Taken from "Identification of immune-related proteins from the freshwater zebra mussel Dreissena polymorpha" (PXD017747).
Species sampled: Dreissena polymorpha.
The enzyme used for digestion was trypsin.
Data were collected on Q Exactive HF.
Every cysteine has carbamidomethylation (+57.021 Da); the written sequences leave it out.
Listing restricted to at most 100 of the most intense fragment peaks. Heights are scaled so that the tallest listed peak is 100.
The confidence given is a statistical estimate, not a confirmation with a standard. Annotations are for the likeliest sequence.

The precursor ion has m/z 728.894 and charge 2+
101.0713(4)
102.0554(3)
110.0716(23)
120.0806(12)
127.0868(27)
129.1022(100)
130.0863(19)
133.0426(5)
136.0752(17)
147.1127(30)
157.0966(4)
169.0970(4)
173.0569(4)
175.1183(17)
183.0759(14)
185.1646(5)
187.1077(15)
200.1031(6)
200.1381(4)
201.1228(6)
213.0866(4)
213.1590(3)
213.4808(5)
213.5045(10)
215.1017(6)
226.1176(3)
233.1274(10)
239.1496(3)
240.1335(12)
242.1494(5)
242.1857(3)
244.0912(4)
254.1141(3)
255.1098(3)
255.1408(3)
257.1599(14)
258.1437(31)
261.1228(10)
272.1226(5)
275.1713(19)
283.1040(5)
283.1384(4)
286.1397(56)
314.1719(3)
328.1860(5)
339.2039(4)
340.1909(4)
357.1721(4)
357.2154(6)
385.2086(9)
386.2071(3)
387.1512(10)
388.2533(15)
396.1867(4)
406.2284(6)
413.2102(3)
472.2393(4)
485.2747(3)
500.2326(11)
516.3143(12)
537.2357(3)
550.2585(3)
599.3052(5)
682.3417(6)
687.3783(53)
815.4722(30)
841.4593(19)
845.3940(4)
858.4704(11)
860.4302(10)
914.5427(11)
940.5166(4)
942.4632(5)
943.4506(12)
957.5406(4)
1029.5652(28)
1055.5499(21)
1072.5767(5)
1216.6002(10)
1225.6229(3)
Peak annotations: 147.1127 y(1) +K | 275.1713 y(2) +Q | 388.2533 y(3) +I | 516.3143 y(5) +GA | 687.3783 y(7) +GN | 858.4704 y(8) +K(carb) | 957.5406 y(9) +V | 1072.5767 y(10) +D | 173.0569 b(2) +GD | 286.1397 b(3) +I | 385.2086 b(4) +V | 500.2326 b(5) +D | 599.3052 b(6) +V | 129.1022 y(1)-H2O | 130.0863 y(1)-NH3 | 257.1599 y(2)-H2O | 841.4593 y(8)-NH3 | 940.5166 y(9)-NH3 | 1055.5499 y(10)-NH3 | 258.1437 a(3) | 357.2154 a(4) | 472.2393 a(5) | 242.1494 internal GAI | 314.1719 internal VDV | 328.1860 internal DIV | 485.2747 internal VDVK(carb) | 101.0713 Q immonium
ID: GDIVDVK(carb)GNGAIQK (0.90)
Molecular formula: C61H105N19O22
Calculated monoisotopic mass: 1455.7682 Da
Protein's organism: Dreissena polymorpha
Order taken from the database: G1-D2, G8-N9, G10-A11